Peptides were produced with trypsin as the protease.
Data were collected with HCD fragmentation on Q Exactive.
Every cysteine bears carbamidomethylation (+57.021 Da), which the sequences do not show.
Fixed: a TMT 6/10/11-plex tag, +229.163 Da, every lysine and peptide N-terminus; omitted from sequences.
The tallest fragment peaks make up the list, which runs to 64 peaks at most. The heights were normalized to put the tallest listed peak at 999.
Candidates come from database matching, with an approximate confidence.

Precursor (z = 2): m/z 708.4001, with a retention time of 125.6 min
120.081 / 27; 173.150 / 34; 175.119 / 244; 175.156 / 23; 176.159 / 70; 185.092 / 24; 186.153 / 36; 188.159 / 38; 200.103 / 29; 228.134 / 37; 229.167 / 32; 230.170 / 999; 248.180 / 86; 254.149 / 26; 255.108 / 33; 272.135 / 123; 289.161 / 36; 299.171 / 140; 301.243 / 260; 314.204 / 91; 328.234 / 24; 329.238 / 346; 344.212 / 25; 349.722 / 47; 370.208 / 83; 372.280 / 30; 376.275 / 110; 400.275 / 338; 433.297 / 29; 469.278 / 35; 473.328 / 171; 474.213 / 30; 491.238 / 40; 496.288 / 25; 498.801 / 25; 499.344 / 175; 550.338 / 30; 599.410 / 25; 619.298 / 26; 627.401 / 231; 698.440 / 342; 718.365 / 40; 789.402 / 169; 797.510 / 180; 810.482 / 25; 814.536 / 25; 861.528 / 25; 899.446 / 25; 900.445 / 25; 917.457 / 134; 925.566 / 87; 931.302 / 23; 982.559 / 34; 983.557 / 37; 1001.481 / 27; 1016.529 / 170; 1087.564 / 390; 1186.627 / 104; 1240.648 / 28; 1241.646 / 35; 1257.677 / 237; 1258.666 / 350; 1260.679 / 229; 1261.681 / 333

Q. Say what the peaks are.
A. 175.119 = y1; 289.161 = y2; 491.238 = y4; 619.298 = y5; 718.365 = y6; 789.402 = y7; 917.457 = y8; 1016.529 = y9; 1087.564 = y10; 329.238 = b1; 400.275 = b2; 499.344 = b3; 627.401 = b4; 698.440 = b5; 797.510 = b6; 925.566 = b7; 272.135 = y2-NH3; 474.213 = y4-NH3; 301.243 = a1; 372.280 = a2; 599.410 = a4; 200.103 = internal QA; 228.134 = internal VQ; 299.171 = internal AVQ; 370.208 = internal AVQA; 230.170 = intact tag

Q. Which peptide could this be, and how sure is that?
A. VAVQAVQAMNR
Posterior probability: 0.99
Alternative assignments: none